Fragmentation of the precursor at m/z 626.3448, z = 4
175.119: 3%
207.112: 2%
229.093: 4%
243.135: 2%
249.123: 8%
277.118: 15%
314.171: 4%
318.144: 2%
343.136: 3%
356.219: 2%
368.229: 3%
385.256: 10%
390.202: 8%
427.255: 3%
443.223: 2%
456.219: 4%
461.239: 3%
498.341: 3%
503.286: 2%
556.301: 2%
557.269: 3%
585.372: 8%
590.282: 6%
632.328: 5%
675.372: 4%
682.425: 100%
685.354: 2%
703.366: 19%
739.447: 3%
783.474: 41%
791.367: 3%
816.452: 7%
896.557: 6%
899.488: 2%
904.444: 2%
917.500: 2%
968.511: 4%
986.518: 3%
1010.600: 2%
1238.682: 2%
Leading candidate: FEILEAITSFLNNNITPSLPLR
Confidence in the match: confident
Lower-ranked matches: -
Modifications: none
Formula: C115H184N28O34
Monoisotopic mass: 2501.3530 Da
Precursor error: -1.1 ppm
Intensity explained: 91%
Bond coverage: 16 of 21
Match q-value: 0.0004
Species: Arabidopsis thaliana
Neutral mass: 2501.350 Da
Residues the ladder does not order: F1-E2, S9-L11, P20-L21
Assigned peaks: y6 at 682.425 | y7 at 783.474 | b6 at 703.366 | b2 at 277.118 | y3 at 385.256 | b3 at 390.202 | y5 at 585.372 | a2 at 249.123 | b7 at 816.452 | y8 at 896.557 | b5 at 632.328 | internal LEA at 314.171 | a6 at 675.372 | internal NN at 229.093 | internal LNNN at 456.219 | y3-NH3 at 368.229 | y4 at 498.341 | internal ILEA at 427.255 | internal NNN at 343.136 | y1 at 175.119 | b9-H2O at 986.518 | b8-H2O at 899.488 | y9 at 1010.600 | b8 at 917.500 | b4 at 503.286 | internal EI at 243.135 | internal EIL at 356.219 | internal NNIT at 443.223 | y11 at 1238.682 | b6-H2O at 685.354

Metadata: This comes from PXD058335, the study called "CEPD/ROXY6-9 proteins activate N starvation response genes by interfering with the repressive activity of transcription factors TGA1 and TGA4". The origin of the sample is Arabidopsis thaliana. Conditions of this sample: strain: Col-0; material: root; treatment: biotin 150 µM, 1 h; extract: streptavidin pull-down of biotinylated proteins. The proteins had been digested by trypsin. Source instrument: Q Exactive HF. Peaks come from MaxQuant's processed lists, in which most multiply charged fragments are given as 1+.